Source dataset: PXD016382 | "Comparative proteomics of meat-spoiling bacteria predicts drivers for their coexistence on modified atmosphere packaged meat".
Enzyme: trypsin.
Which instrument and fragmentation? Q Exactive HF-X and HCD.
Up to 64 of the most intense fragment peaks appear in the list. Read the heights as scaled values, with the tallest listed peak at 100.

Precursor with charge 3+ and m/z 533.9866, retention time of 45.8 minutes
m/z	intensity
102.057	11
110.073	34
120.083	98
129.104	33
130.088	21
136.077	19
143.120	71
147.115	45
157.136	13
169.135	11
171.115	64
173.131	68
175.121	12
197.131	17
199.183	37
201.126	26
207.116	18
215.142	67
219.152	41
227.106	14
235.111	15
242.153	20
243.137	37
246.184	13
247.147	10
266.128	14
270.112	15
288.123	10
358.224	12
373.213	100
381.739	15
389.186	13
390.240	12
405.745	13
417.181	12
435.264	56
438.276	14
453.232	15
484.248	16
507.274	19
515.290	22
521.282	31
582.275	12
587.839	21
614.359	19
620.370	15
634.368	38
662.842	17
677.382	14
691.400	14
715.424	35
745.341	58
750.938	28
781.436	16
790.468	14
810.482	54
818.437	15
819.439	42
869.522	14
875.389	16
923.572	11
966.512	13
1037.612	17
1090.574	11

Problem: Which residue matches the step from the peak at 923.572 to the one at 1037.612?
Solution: The gap comes to 114.040. The residue that fits is asparagine (N), residue mass 114.043.

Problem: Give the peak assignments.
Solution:
m/z 373.21: y(3)
m/z 143.12: a(2)
m/z 171.12: b(2)
m/z 435.26: b(9)-H2O++
m/z 810.48: y(7)
m/z 147.12: y(1)
m/z 715.42: y(13)++
m/z 110.07: immonium H
m/z 129.10: y(1)-H2O
m/z 750.94: y(14)++
m/z 130.09: y(1)-NH3
m/z 587.84: y(10)++
m/z 242.15: b(3)
m/z 614.36: y(5)
m/z 1037.61: y(9)
m/z 484.25: y(4)-NH3
m/z 438.28: int. PVLQ
m/z 677.38: b(7)
m/z 790.47: b(8)
m/z 405.75: y(7)++
m/z 102.06: immonium E
m/z 923.57: y(8)

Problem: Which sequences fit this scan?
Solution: VAALAHNLPVLQPEK
Match probability: 99%
Probably co-isolated: ESAFLMSGVK [z=2] - y(2) 246.18, b(3) 288.12, y(4) 390.24, y(5) 521.28, y(6) 634.37, y(7) 781.44